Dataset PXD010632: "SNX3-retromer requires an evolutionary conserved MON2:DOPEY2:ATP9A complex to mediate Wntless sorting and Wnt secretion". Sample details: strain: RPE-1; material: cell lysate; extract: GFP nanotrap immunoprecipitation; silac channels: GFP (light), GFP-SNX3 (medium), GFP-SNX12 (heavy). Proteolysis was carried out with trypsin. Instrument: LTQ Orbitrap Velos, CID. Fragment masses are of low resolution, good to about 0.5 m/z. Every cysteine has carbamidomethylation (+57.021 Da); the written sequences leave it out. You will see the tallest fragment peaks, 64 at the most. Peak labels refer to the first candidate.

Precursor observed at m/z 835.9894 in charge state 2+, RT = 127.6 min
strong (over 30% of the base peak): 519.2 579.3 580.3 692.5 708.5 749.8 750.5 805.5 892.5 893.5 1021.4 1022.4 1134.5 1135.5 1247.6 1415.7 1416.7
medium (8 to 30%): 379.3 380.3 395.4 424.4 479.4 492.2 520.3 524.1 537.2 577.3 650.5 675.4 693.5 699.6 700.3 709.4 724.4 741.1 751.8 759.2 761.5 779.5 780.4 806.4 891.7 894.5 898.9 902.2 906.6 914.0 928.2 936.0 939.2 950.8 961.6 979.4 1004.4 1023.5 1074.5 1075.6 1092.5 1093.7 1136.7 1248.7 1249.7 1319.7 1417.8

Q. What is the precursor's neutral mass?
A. 1669.964 Da; that is (m/z − 1.00728) times 2.

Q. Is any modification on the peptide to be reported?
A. Yes. Present: a SILAC label on K16.

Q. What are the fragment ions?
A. [(379.3, "y3"), (492.2, "y4"), (579.3, "y5"), (692.5, "y6"), (805.5, "y7"), (892.5, "y8"), (1021.4, "y9"), (1134.5, "y10"), (1247.6, "y11"), (1415.7, "y13"), (708.5, "y13^2"), (759.2, "y14^2"), (424.4, "b5"), (537.2, "b6"), (650.5, "b7"), (779.5, "b8"), (979.4, "b10"), (1092.5, "b11"), (675.4, "y6-NH3"), (519.2, "b6-H2O"), (761.5, "b8-H2O"), (961.6, "b10-H2O"), (1074.5, "b11-H2O"), (520.3, "b6-H2O 13C"), (580.3, "y5 13C"), (693.5, "y6 13C"), (780.4, "b8 13C"), (806.4, "y7 13C"), (893.5, "y8 13C"), (1022.4, "y9 13C"), (1075.6, "b11-H2O 13C"), (1093.7, "b11 13C"), (1135.5, "y10 13C"), (1248.7, "y11 13C"), (1416.7, "y13 13C")]

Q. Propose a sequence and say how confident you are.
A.
- GPTPAILESLISINNK[Label:2H(4)] 99%

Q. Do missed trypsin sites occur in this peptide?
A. No site was missed.

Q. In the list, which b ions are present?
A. b5, b6, b7, b8, b10 and b11.

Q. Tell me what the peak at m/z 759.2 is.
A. m/z 759.2 corresponds to y14^2, i.e. the last 14 residues (TPAILESLISINNK), charge 2+.